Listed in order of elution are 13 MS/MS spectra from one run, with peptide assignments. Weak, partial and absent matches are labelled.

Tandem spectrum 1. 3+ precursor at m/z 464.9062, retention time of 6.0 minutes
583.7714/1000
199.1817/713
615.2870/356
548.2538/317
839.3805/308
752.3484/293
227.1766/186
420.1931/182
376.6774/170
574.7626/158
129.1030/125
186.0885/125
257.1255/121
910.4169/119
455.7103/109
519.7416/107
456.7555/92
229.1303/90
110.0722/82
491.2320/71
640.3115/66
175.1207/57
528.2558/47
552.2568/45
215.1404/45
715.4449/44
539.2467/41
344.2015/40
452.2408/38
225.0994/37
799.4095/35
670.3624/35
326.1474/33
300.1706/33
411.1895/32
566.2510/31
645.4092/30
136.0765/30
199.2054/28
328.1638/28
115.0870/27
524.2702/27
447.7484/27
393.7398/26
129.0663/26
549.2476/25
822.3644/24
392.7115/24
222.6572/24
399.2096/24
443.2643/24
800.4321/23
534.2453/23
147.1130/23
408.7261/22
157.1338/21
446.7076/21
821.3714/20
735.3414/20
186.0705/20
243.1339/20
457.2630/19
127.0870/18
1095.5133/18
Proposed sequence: LIAGGAASHSEH(+15.99)AR - fair, 75%
Identified fragments: 110.07 [imm H], 129.07 [AG internal], 175.12 [y1], 186.09 [AGG internal], 199.18 [a2], 225.10 [SH internal], 227.18 [b2], 229.13 [y2-NH3], 257.13 [AGGA internal], 376.68 [y6^2+], 399.21 [y3], 411.19 [y7-H2O^2+], 420.19 [y7^2+], 446.71 [y8-H2O^2+], 455.71 [y8^2+], 491.23 [y9^2+], 519.74 [y10^2+], 528.26 [y4], 539.25 [y11-H2O^2+], 548.25 [y11^2+], 574.76 [y12-H2O^2+], 583.77 [y12^2+], 615.29 [y5], 640.31 [y13^2+], 752.35 [y6], 821.37 [y7-H2O], 839.38 [y7], 910.42 [y8]

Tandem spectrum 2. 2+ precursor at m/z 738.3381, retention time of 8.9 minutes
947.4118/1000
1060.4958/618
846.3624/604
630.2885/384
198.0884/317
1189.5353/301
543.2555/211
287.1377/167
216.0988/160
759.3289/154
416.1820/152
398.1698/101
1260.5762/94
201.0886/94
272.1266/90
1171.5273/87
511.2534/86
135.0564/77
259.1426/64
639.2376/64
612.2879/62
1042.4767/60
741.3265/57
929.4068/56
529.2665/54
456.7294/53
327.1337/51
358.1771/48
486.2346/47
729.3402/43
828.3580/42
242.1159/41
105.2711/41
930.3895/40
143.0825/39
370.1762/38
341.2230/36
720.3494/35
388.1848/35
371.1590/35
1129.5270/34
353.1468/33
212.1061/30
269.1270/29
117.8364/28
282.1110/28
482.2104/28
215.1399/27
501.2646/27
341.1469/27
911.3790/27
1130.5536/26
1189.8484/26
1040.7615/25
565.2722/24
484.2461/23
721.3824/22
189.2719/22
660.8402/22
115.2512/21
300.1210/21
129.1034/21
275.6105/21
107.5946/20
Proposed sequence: GSAAELTSESGQN(-17.03)GGK - fair, 70%
Identified fragments: 129.10 [y1-H2O], 143.08 [AA internal], 198.09 [b3-H2O], 201.09 [AE internal], 215.14 [LT internal], 216.10 [b3], 259.14 [a4], 269.13 [b4-H2O], 272.13 [AAE internal], 287.14 [b4], 341.15 [y4-NH3], 358.18 [y4], 371.16 [y8-H2O^2+], 388.18 [a5], 398.17 [b5-H2O], 416.18 [b5], 486.23 [y5], 511.25 [b6-H2O], 529.27 [b6], 543.26 [y6], 630.29 [y7], 729.34 [precursor-H2O^2+], 741.33 [y8-H2O], 759.33 [y8], 828.36 [y9-H2O], 846.36 [y9], 929.41 [y10-H2O], 930.39 [y10-NH3], 947.41 [y10], 1042.48 [y11-H2O], 1060.50 [y11], 1171.53 [y12-H2O], 1189.54 [y12], 1260.58 [y13]

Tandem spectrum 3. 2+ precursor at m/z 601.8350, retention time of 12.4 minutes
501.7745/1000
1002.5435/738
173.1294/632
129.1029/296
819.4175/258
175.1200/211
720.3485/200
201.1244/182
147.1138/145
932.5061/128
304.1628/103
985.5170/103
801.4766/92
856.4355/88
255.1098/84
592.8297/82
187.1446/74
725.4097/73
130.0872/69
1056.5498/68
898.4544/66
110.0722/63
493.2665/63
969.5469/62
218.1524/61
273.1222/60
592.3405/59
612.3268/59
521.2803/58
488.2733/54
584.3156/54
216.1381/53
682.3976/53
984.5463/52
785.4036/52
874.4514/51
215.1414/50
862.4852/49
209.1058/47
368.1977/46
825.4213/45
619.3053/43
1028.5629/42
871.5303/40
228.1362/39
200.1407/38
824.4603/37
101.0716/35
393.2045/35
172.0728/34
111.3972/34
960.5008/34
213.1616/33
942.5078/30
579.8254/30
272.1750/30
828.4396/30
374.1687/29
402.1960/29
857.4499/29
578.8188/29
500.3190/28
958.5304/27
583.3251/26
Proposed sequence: TVPLRDTW(+15.99)AK - tentative, 40%
Identified fragments: 129.10 [y1-H2O], 130.09 [y1-NH3], 147.11 [y1], 173.13 [a2], 200.14 [y2-H2O], 201.12 [b2], 218.15 [y2], 493.27 [b8^2+], 501.77 [y8^2+], 521.28 [y4], 583.33 [PLRDT internal], 592.83 [precursor-H2O^2+], 682.40 [b6], 785.40 [PLRDTW(+15.99) internal], 984.55 [y8-H2O], 985.52 [b8], 1002.54 [y8], 1028.56 [a9], 1056.55 [b9]

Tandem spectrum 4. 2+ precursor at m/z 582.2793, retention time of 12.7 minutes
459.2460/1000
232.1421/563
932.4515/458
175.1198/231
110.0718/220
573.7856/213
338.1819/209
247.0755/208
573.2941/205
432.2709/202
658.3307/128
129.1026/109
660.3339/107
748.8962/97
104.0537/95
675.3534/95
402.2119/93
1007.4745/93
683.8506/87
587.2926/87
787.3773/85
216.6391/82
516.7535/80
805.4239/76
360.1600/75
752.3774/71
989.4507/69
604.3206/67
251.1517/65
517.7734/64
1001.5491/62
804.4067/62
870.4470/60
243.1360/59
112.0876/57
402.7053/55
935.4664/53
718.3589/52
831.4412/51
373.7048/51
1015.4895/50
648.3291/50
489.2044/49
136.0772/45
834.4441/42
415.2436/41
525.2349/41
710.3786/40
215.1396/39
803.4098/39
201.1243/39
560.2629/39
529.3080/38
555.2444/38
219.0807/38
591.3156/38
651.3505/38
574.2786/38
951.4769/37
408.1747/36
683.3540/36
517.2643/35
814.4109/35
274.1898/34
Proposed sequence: MDIEAGDTRR - firm, 99%
Identified fragments: 104.05 [imm M], 112.09 [imm R-NH3], 175.12 [y1], 215.14 [IE-CO internal], 219.08 [a2], 243.14 [IE internal], 247.08 [b2], 338.18 [y6^2+], 360.16 [b3], 402.71 [y7^2+], 415.24 [y3-NH3], 432.27 [y3], 459.25 [y8^2+], 489.20 [b4], 516.75 [y9^2+], 587.29 [y5-NH3], 604.32 [y5], 658.33 [y6-NH3], 675.35 [y6], 787.38 [y7-NH3], 804.41 [y7], 989.45 [b9], 1015.49 [y9-NH3]

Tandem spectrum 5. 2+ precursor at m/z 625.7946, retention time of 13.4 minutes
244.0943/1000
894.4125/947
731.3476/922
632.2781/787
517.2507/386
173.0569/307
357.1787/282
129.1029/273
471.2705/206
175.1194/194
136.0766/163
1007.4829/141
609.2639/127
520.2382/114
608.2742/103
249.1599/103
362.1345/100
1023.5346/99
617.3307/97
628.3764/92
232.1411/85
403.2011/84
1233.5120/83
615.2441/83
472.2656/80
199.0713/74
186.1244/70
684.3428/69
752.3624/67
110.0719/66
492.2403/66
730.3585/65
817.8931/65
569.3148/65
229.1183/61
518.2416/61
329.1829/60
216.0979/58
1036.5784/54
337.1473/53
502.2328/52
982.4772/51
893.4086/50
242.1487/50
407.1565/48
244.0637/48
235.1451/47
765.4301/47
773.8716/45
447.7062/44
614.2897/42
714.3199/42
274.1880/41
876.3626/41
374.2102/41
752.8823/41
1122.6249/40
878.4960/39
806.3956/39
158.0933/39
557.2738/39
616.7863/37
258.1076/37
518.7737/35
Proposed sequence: DGALYVNN(+0.98)GNGR - tentative, 50%; else DGALYVN(+0.98)NGNGR - tentative, 40%
The doubt is over which residue is modified.
Identified fragments (top candidate): 136.08 [imm Y], 158.09 [y1-NH3], 173.06 [b2], 175.12 [y1], 216.10 [a3], 232.14 [y2], 244.09 [b3], 329.18 [a4], 357.18 [b4], 403.20 [y4], 447.71 [y8^2+], 502.23 [b5-H2O], 518.24 [y5], 520.24 [b5], 615.24 [y6-NH3], 616.79 [precursor-H2O^2+], 632.28 [y6], 714.32 [y7-NH3], 731.35 [y7], 894.41 [y8], 1007.48 [y9]

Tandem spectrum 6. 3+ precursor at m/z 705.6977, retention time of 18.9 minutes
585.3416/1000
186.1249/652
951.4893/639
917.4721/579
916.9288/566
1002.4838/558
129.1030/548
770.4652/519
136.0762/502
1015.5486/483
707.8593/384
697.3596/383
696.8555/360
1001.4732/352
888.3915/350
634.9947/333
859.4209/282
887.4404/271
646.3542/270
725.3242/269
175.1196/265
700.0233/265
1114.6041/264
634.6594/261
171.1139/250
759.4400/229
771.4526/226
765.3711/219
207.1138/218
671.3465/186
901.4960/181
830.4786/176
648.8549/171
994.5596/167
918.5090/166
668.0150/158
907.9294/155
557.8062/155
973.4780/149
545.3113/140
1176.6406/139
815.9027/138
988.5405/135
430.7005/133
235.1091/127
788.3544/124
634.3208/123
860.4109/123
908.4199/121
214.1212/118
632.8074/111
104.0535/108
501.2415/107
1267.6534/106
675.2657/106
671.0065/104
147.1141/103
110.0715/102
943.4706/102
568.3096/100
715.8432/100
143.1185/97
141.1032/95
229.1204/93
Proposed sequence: NVKD(-18.01)GNDYIVNMGKPEIAR - tentative, 45%; else NVKDGND(-18.01)YIVNMGKPEIAR - tentative, 40%
The doubt is over which residue is modified.
Identified fragments (top candidate): 104.05 [imm M], 136.08 [imm Y], 175.12 [y1], 186.12 [a2], 214.12 [b2], 501.24 [b9^2+], 557.81 [y10^2+], 568.31 [y5-NH3], 585.34 [y5], 634.66 [y17^3+], 634.99 [y17^3+ 13C], 700.02 [precursor-NH3^3+], 725.32 [b7], 770.47 [y7], 887.44 [y16^2+], 888.39 [b8], 901.50 [y8], 951.49 [y17^2+], 973.48 [a9], 1001.47 [b9], 1015.55 [y9], 1114.60 [y10]

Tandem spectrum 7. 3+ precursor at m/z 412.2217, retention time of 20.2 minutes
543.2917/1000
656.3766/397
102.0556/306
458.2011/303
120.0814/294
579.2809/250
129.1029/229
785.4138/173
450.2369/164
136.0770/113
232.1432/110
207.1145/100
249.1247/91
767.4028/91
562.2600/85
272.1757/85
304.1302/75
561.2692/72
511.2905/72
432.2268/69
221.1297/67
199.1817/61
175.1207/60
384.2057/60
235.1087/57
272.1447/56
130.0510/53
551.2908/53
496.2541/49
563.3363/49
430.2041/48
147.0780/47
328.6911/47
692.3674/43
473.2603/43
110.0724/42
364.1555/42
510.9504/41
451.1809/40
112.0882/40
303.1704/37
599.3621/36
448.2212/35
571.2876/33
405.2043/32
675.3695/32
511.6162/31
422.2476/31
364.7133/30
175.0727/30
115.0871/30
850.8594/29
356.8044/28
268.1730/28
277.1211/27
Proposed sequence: KSSFELLS(-18.01)EGR - tentative, 50%; else KSSFELLSE(-18.01)GR - tentative, 40%
The doubt is over which residue is modified.
Identified fragments (top candidate): 102.06 [imm E], 112.09 [imm R-NH3], 120.08 [imm F], 147.08 [SS-CO internal], 175.07 [SS internal], 175.12 [y1], 207.11 [SF-CO internal], 232.14 [y2], 235.11 [SF internal], 249.12 [FE-CO internal], 272.14 [y5^2+], 277.12 [FE internal], 303.17 [b3], 328.69 [y6^2+], 364.16 [SFE internal], 384.21 [y7-H2O^2+], 430.20 [y4], 432.23 [b4-H2O], 450.24 [b4], 543.29 [y5], 561.27 [b5-H2O], 562.26 [b5-NH3], 579.28 [b5], 656.38 [y6], 692.37 [b6], 767.40 [y7-H2O], 785.41 [y7]

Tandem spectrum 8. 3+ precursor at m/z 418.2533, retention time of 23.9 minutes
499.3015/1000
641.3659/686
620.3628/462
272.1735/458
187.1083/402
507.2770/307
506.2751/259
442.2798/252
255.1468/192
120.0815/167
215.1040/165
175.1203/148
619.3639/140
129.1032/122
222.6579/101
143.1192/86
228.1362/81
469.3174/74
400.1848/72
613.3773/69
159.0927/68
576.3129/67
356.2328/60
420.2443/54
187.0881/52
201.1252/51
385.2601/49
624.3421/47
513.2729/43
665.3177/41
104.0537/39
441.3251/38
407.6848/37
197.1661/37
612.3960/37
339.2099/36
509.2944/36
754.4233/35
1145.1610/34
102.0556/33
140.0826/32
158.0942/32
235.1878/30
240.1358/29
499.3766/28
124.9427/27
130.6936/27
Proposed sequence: KLNLGDIGGIPR - firm, 99%
Identified fragments: 158.09 [y1-NH3], 175.12 [y1], 228.14 [LN internal], 255.15 [y2-NH3], 272.17 [y2], 356.23 [b3], 385.26 [y3], 400.18 [NLGD internal], 442.28 [y4], 469.32 [b4], 499.30 [y5], 624.34 [b6-NH3], 641.37 [b6]

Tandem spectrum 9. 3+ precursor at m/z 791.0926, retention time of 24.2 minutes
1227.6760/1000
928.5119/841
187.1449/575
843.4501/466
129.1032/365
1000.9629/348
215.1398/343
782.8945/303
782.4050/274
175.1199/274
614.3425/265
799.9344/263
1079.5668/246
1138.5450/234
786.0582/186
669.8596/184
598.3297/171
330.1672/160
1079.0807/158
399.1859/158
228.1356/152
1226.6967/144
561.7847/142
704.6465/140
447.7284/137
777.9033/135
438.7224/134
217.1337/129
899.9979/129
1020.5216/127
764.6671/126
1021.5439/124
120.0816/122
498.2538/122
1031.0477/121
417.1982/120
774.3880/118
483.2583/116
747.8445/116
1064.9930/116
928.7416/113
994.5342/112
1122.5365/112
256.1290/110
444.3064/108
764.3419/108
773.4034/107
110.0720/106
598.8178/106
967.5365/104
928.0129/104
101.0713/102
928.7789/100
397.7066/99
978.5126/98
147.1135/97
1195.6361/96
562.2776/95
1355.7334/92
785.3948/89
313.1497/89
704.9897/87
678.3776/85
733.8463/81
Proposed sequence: TLDSVGLSGSVQPSN(+0.98)GNKEVLIR - tentative, 60%; else TLDSVGLSGSVQPSNGN(+0.98)KEVLIR - speculative, 15%
The doubt is over which residue is modified.
Identified fragments (top candidate): 101.07 [imm Q], 175.12 [y1], 187.14 [a2], 215.14 [b2], 228.14 [VQ internal], 313.15 [QPS internal], 330.17 [b3], 399.19 [b4-H2O], 417.20 [b4], 498.25 [b5-H2O], 614.34 [y11^2+], 669.86 [y12-NH3^2+], 678.38 [y12^2+], 773.40 [b8], 799.93 [y15^2+], 843.45 [y16^2+], 900.00 [y17^2+], 928.51 [y18^2+], 1021.54 [y20^2+], 1227.68 [y11], 1355.73 [y12]

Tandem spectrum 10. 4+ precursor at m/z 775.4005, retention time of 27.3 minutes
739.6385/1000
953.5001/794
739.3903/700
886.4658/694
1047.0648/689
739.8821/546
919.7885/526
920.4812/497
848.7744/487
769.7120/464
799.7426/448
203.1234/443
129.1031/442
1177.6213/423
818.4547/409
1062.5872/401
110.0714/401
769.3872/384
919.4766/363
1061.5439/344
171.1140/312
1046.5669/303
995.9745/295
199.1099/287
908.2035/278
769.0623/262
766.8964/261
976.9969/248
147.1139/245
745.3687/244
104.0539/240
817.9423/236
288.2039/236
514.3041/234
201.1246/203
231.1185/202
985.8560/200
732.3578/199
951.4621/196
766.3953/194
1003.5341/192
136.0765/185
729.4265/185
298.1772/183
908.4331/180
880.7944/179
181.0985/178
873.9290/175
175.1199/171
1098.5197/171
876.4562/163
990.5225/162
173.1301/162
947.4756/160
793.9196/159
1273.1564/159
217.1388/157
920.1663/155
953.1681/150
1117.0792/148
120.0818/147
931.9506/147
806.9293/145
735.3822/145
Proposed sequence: GSPTVLFFQSGHEVGQHLN(+0.98)GYISKPEIR - good, 90%
Identified fragments: 110.07 [imm H], 120.08 [imm F], 136.08 [imm Y], 175.12 [y1], 288.20 [y2], 298.18 [PTV internal], 514.30 [y4], 729.43 [y6], 739.39 [y26^4+], 739.64 [y26^4+ 13C], 799.74 [y21^3+], 806.93 [y14^2+], 848.77 [y22^3+], 886.47 [y23^3+], 919.48 [y24^3+], 953.17 [y25^3+], 1061.54 [y19^2+], 1062.59 [y9], 1117.08 [y20-NH3^2+], 1177.62 [y10]

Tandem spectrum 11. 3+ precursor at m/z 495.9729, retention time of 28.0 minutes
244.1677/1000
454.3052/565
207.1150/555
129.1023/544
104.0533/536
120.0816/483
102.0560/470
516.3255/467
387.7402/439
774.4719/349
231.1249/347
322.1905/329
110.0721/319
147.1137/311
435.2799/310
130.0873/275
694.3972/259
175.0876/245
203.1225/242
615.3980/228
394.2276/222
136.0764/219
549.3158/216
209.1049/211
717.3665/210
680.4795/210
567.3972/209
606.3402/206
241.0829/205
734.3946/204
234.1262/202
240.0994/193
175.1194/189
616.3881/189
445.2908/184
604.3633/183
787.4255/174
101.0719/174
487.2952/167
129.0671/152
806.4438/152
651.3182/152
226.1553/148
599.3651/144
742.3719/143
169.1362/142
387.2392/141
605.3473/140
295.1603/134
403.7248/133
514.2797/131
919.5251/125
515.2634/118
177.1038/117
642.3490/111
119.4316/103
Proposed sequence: KHPGIAW(+15.99)LLPIPK - tentative, 55%; else KHP(+15.99)GIAWLLPIPK - speculative, 15%
The doubt is over which residue is modified.
Identified fragments (top candidate): 110.07 [imm H], 129.10 [y1-H2O], 130.09 [y1-NH3], 147.11 [y1], 226.16 [y2-H2O], 244.17 [y2], 403.72 [b7^2+], 454.31 [y4], 567.40 [y5], 604.36 [b6], 680.48 [y6], 806.44 [b7], 919.53 [b8]

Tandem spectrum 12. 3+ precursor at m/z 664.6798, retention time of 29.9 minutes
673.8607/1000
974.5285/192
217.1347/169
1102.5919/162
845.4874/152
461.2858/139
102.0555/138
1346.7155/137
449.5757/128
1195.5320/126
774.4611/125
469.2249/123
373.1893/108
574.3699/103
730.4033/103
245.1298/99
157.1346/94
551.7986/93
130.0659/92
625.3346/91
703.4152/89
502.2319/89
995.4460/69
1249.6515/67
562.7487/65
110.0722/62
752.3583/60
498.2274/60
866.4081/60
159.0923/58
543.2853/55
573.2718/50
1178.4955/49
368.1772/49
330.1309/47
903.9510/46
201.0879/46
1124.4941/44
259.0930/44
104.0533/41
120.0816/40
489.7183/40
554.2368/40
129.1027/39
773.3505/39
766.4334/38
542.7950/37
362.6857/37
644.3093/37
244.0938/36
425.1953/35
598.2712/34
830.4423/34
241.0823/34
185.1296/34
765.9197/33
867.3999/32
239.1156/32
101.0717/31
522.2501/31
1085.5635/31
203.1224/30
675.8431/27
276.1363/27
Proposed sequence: no peptide assigned

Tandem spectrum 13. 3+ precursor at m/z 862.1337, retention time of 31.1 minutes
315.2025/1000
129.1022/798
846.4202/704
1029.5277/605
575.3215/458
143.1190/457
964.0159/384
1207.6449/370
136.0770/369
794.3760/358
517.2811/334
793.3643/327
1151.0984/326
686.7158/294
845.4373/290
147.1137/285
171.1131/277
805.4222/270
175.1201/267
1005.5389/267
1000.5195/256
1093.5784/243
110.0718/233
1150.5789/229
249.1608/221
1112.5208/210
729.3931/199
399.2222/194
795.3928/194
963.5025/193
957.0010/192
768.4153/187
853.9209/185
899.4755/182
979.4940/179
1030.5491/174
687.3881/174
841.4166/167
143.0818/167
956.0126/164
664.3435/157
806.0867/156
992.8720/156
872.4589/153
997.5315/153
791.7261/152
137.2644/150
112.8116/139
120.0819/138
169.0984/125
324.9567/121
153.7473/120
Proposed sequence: AVLDKMEAQ(+0.98)LRPVETPMVPYPAK - fair, 75%
Identified fragments: 129.10 [y1-H2O], 136.08 [imm Y], 143.12 [a2], 147.11 [y1], 169.10 [PA internal], 171.11 [b2], 315.20 [y3], 399.22 [b4], 575.32 [y5], 805.42 [y7], 841.42 [b8-NH3], 899.48 [y16^2+], 964.02 [y17^2+], 1005.54 [b18^2+], 1029.53 [y18^2+], 1093.58 [y19^2+], 1151.10 [y20^2+], 1207.64 [y21^2+]

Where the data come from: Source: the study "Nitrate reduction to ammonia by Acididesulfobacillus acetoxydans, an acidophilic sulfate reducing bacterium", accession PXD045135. The analysed material came from Acididesulfobacillus acetoxydans. The sample: strain: DSM 29876; material: cells; medium: anoxic basal medium with glycerol and yeast extract; time: mid-exponential phase; treatment: nitrate as electron acceptor (20 mM nitrate). Proteins were proteolysed with trypsin. Instrument: Orbitrap Exploris 480, HCD.